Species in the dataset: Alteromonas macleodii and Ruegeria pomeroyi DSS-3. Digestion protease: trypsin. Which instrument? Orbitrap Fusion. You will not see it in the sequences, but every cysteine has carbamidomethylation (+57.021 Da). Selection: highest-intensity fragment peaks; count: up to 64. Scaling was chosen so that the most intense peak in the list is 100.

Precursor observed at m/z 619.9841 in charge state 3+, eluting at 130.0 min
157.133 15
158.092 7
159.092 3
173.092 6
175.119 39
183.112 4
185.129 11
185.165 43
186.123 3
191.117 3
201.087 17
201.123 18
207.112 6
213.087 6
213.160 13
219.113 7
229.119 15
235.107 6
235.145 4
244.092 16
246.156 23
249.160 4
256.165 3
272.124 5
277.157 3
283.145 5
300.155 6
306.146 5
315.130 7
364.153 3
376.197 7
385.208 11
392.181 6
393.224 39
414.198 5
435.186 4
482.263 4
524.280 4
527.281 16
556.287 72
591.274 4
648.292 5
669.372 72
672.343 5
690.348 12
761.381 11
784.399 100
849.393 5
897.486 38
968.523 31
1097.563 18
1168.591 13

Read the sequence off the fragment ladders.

The precursor has m/z 619.9841 and charge 3+, which gives a neutral mass of 1856.930 Da.

Stepping through the y ions from the C-terminus, beginning from water plus a proton (19.018):
y1 175.119: +156.101 = R
y2 246.156: +71.037 = A
y3 393.224: +147.068 = F
y4 556.287: +163.063 = Y
y5 669.372: +113.085 = L/I
y6 784.399: +115.027 = D
y7 897.486: +113.087 = L/I
y8 968.523: +71.037 = A
y9 1097.563: +129.040 = E
y10 1168.591: +71.028 = A
From the end of the y ladder to the whole peptide (MH+): 689.35 = a gap, left open

Starting from a proton (1.007), the b series reads from the N-terminus:
b2 213.160: +212.153 = a mass that would fit L/I + V
b4 385.208: +172.048 = a mass that would fit D + G
b6 527.281: +142.073 = possibly A + A
b7 690.348: +163.067 = Y
b8 761.381: +71.033 = A

Reading, N- to C-terminus: <212.153><172.048><142.073>YAEALDLYFAR (unresolved stretches are given as masses). L = Leu or Ile.

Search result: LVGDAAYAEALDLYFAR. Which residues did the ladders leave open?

The gap of 212.153 is LV, calculated 212.152.
The gap of 172.048 is GD, calculated 172.048.
The gap of 142.073 is AA, calculated 142.074.
Total: 1856.931 Da calculated, 1856.930 Da from the precursor.

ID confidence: 0.99
What each peak is: 157.13: int AL-CO | 158.09: y(1)-NH3 | 173.09: int AE-CO | 175.12: y(1) | 185.13: int AL | 185.17: a(2) | 191.12: int FA-CO | 201.09: int AE | 201.12: int LD-CO | 207.11: int AY-CO | 213.16: b(2) | 219.11: int FA | 229.12: int LD | 235.11: int AY | 244.09: int GDA | 246.16: y(2) | 249.16: int LY-CO | 272.12: int VGD | 277.16: int LY | 300.16: int ALD | 306.15: int AAY | 315.13: int GDAA | 364.15: int YAE | 376.20: y(3)-NH3 | 385.21: b(4) | 392.18: int DLY | 393.22: y(3) | 435.19: int AYAE | 527.28: b(6) | 556.29: y(4) | 669.37: y(5) | 690.35: b(7) | 761.38: b(8) | 784.40: y(6) | 897.49: y(7) | 968.52: y(8) | 1097.56: y(9) | 1168.59: y(10)